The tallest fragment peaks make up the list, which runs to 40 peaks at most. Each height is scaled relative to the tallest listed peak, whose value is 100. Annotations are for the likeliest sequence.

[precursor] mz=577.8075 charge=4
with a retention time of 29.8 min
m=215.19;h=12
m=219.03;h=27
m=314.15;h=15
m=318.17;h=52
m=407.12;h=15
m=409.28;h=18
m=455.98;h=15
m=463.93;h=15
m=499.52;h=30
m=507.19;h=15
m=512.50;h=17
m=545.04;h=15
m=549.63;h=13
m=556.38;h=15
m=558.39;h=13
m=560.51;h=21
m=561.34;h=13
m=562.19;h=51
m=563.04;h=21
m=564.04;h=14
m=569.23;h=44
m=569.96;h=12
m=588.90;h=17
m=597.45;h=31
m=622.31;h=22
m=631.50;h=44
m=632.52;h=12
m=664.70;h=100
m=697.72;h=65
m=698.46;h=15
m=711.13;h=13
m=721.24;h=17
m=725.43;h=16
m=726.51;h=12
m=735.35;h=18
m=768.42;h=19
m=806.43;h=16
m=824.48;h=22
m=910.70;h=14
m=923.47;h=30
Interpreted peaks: y6 at 725.43; y8 +GQ at 910.70; y8++ at 455.98; y18+++ at 631.50; y19+++ +V at 664.70; y20+++ +V at 697.72; b2 +M[+15.9949]A at 219.03; b3 +V at 318.17; b11++ at 558.39; y5 or y11++ at 597.45
Candidates:
  M[+15.9949]AVVARPESSAPSVGQQSIHLK, 90%
Modified residues: oxidation on M1
Molecular formula: C98H166N30O32S
Calculated monoisotopic mass: 2307.2005 Da
Mass error: +0.2 ppm
Matched intensity: 40%
Protein match: Alpha-ketoglutarate decarboxylase (kgd, U1F1W3)
Protein positions: 1226-1247
Residues whose order the peaks leave open: M1-A2, A5-A11, P12-V14, G15-Q16, Q17-K22

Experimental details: Sample organism: Cutibacterium granulosum DSM 20700. Proteins were digested with trypsin. Spectra were acquired by CID fragmentation; the instrument was Orbitrap Fusion Lumos. MS2 resolution: low (0.5 m/z tolerance).